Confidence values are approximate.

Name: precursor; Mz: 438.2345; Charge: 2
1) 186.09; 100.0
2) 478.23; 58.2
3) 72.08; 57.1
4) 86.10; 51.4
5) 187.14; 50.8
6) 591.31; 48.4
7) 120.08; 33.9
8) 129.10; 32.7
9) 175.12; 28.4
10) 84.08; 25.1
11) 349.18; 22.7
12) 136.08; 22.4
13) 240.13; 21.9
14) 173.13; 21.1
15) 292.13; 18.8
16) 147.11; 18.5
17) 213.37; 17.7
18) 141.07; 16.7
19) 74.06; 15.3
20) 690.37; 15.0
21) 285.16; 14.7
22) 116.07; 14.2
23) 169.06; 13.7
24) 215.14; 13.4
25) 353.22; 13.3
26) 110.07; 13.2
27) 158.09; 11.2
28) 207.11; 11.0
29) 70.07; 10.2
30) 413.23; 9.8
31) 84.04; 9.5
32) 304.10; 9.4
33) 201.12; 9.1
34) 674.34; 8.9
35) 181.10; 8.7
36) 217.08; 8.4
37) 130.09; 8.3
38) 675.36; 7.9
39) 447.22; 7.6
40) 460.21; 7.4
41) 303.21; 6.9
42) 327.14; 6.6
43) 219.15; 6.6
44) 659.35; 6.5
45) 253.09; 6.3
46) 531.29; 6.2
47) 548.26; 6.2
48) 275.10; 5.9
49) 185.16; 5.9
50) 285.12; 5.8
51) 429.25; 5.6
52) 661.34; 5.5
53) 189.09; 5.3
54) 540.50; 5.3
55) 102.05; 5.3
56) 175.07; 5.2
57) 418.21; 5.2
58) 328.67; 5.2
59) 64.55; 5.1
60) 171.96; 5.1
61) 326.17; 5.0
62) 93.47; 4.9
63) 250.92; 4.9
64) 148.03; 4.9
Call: ANVLESSR [99%]
Modifications: none | Elemental formula: C35H62N12O14 | Monoisotopic mass: 874.4508 Da | Cleavages seen: 5 of 7 | Measured neutral mass: 874.454 Da | Order taken from the database: A1-N2
Ions assigned: 175.12 -> y1; 349.18 -> y3; 478.23 -> y4; 591.31 -> y5; 690.37 -> y6; 186.09 -> b2; 285.16 -> b3; 460.21 -> y4-H2O; 169.06 -> b2-NH3; 158.09 -> a2; 175.07 -> int SS; 189.09 -> int ES-CO; 217.08 -> int ES; 72.08 -> immonium V; 84.04 -> immonium E-H2O; 86.10 -> immonium L/I; 102.05 -> immonium E

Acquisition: The sample comes from Maribacter sp. MAR_2009_72. Conditions of this sample: strain: MAR_2009_72 (DSM 29384); material: cells; medium: HaHa_100V with 0.3 g/L casamino acids; treatment: galactose; dose: 2 g/L; time: harvest at OD600 0.25. Peptides were produced with trypsin as the protease. Mass spectrometer Q Exactive HF, fragmentation HCD.